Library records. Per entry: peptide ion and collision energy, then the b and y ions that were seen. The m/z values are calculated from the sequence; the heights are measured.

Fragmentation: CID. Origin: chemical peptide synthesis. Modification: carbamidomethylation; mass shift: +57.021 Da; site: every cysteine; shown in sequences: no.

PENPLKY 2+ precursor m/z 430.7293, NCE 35
182.081  490 y1 | 227.103  510 b2 | 260.660  10 y4²⁺ | 310.176  420 y2 | 317.682  20 y5²⁺ | 340.192  80 b6²⁺
341.146  640 b3 | 423.260  30 y3 | 438.198  90 b4 | 520.313  500 y4 | 551.282  1000 b5 | 634.356  970 y5
679.377  530 b6 | 763.398  190 y6

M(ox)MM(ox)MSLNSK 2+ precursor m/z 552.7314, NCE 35
234.145  190 y2 | 274.656  121 y5²⁺ | 279.083  293 b2 | 348.188  345 y3 | 413.694  121 y7²⁺ | 426.119  466 b3
461.272  241 y4 | 479.214  121 y8²⁺ | 548.304  138 y5 | 644.191  103 b5 | 679.344  811 y6 | 757.275  103 b6
826.380  1000 y7 | 871.318  172 b7 | 957.420  190 y8 | 958.350  466 b8

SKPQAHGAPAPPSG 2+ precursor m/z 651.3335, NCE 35
216.134  30 b2 | 260.124  120 y3 | 357.177  880 y4 | 428.214  10 y5 | 473.249  20 b10²⁺ | 495.244  20 y11²⁺
512.283  40 b5 | 521.775  130 b11²⁺ | 525.267  230 y6 | 543.770  380 y12²⁺ | 570.301  110 b12²⁺ | 596.304  30 y7
607.817  20 y13²⁺ | 613.817  190 b13²⁺ | 706.363  40 b7 | 777.400  300 b8 | 790.384  90 y9 | 861.421  40 y10
874.453  20 b9 | 945.490  1000 b10 | 1042.543  40 b11 | 1086.533  390 y12

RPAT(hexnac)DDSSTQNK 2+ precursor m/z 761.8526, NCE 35
254.161  190 b2 | 261.156  100 y2 | 430.193  30 b6²⁺ | 490.262  130 y4 | 629.325  40 b4 | 631.778  40 b10²⁺
664.326  320 y6 | 683.802  1000 y11²⁺ | 744.352  400 b5 | 779.353  280 y7 | 859.379  260 b6 | 1134.491  120 b9
1198.507  30 y9 | 1269.544  170 y10 | 1366.597  70 y11 | 1376.592  60 b11

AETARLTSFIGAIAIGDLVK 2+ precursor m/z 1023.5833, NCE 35
359.265  180 y3 | 373.172  20 b4 | 474.292  70 y4 | 478.792  40 y10²⁺ | 529.273  90 b5 | 531.314  370 y5
535.334  30 y11²⁺ | 545.798  40 b10²⁺ | 574.309  100 b11²⁺ | 608.869  60 y12²⁺ | 609.828  230 b12²⁺ | 642.357  120 b6
644.398  280 y6 | 652.385  90 y13²⁺ | 666.370  200 b13²⁺ | 701.888  240 b14²⁺ | 702.909  40 y14²⁺ | 715.435  570 y7
743.405  200 b7 | 758.430  80 b15²⁺ | 759.451  80 y15²⁺ | 786.941  70 b16²⁺ | 828.519  270 y8 | 830.437  140 b8
837.501  50 y16²⁺ | 844.454  190 b17²⁺ | 873.020  330 y17²⁺ | 899.556  190 y9 | 900.996  190 b18²⁺ | 923.543  1000 y18²⁺
950.531  140 b19²⁺ | 956.578  470 y10 | 977.505  320 b9 | 988.065  200 y19²⁺ | 1069.662  190 y11 | 1090.589  680 b10
1147.611  190 b11 | 1216.730  120 y12 | 1218.648  660 b12 | 1303.762  450 y13 | 1331.732  980 b13 | 1402.769  620 b14
1404.810  130 y14 | 1515.853  640 b15 | 1517.894  130 y15 | 1572.874  120 b16 | 1673.995  30 y16 | 1687.901  590 b17
1800.985  190 b18 | 1900.054  190 b19

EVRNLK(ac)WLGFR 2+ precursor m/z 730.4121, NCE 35
379.209  40 y3 | 385.219  20 b3 | 492.293  40 y4 | 499.262  10 b4 | 612.346  20 b5 | 616.357  40 y9²⁺
665.891  1000 y10²⁺ | 678.372  100 y5 | 782.452  50 b6 | 848.478  80 y6 | 961.562  40 y7 | 968.531  40 b7
1075.605  100 y8 | 1081.615  80 b8 | 1138.637  30 b9 | 1285.705  60 b10

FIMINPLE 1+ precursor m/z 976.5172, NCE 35
358.197  460 y3 | 392.200  250 b3 | 472.240  670 y4 | 505.284  170 b4 | 585.324  190 y5 | 619.327  1000 b5
716.365  620 y6 | 829.449  590 y7

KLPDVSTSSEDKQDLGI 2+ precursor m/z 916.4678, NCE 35
302.207  20 y3 | 417.234  20 y4 | 454.266  160 b4 | 458.243  10 b9²⁺ | 545.293  30 y5 | 553.334  120 b5
596.788  20 y11²⁺ | 640.366  80 b6 | 644.325  30 b12²⁺ | 673.388  270 y6 | 689.838  20 y13²⁺ | 708.354  100 b13²⁺
741.414  70 b7 | 765.868  590 b14²⁺ | 788.415  160 y7 | 795.878  920 y15²⁺ | 822.410  1000 b15²⁺ | 828.446  120 b8
850.921  350 b16²⁺ | 852.420  290 y16²⁺ | 1004.490  170 y9 | 1044.521  160 b10 | 1091.521  300 y10 | 1159.548  300 b11
1192.569  140 y11 | 1279.601  330 y12 | 1287.643  160 b12 | 1378.670  340 y13 | 1415.701  30 b13 | 1493.697  20 y14
1530.728  30 b14 | 1590.749  280 y15 | 1703.833  20 y16

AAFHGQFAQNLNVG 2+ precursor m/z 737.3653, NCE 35
289.151  26 y3 | 427.209  13 b4 | 516.278  39 y5 | 536.752  52 b10²⁺ | 592.794  130 y11²⁺ | 612.289  65 b6
644.336  182 y6 | 650.315  584 b12²⁺ | 666.328  52 y12²⁺ | 699.849  1000 b13²⁺ | 701.847  117 y13²⁺ | 715.373  143 y7
759.357  65 b7 | 830.394  91 b8 | 862.442  26 y8 | 958.453  143 b9 | 1072.496  65 b10 | 1185.580  143 b11

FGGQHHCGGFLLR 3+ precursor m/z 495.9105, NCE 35
175.119  20 y1 | 205.097  50 b2 | 274.681  20 y4²⁺ | 288.203  20 y2 | 332.651  50 b6²⁺ | 390.177  20 b4
401.287  50 y3 | 411.718  120 y7²⁺ | 412.666  110 b7²⁺ | 441.177  70 b8²⁺ | 469.688  30 b9²⁺ | 480.248  110 y8²⁺
527.236  40 b5 | 543.222  50 b10²⁺ | 548.777  260 y9²⁺ | 599.764  60 b11²⁺ | 605.377  90 y5 | 641.317  440 y11²⁺
656.306  40 b12²⁺ | 662.398  160 y6 | 664.295  100 b6 | 669.828  1000 y12²⁺ | 822.429  80 y7 | 959.488  30 y8

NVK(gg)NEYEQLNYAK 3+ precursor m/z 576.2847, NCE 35
214.119  110 b2 | 218.150  20 y2 | 368.703  20 y6²⁺ | 381.213  40 y3 | 431.706  50 b6²⁺ | 433.224  30 y7²⁺
456.257  80 b3 | 495.256  130 y4 | 496.228  120 b7²⁺ | 514.756  100 y8²⁺ | 560.257  100 b8²⁺ | 608.340  160 y5
616.799  70 b9²⁺ | 636.299  110 y10²⁺ | 673.820  20 b10²⁺ | 699.342  30 b5 | 736.399  180 y6 | 755.352  30 b11²⁺
757.368  1000 y11²⁺ | 790.871  30 b12²⁺ | 806.902  40 y12²⁺ | 862.405  20 b6 | 865.441  90 y7 | 991.448  20 b7
1028.505  20 y8

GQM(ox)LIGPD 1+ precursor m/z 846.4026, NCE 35
333.123  60 b3 | 401.203  90 y4 | 446.207  200 b4 | 514.287  170 y5 | 559.291  1000 b5 | 616.312  630 b6
661.323  90 y6 | 713.365  30 b7

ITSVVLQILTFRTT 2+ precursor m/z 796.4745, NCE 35
377.214  290 y3 | 500.308  30 b5 | 524.283  210 y4 | 596.358  20 y10²⁺ | 613.392  50 b6 | 625.330  440 y5
645.893  20 y11²⁺ | 686.422  1000 b12²⁺ | 689.409  20 y12²⁺ | 736.945  860 b13²⁺ | 738.414  210 y6 | 739.932  70 y13²⁺
741.451  70 b7 | 851.499  90 y7 | 854.535  120 b8 | 967.619  360 b9 | 979.557  130 y8 | 1068.666  110 b10
1092.641  100 y9 | 1191.710  40 y10 | 1215.735  130 b11 | 1371.836  190 b12 | 1377.810  20 y12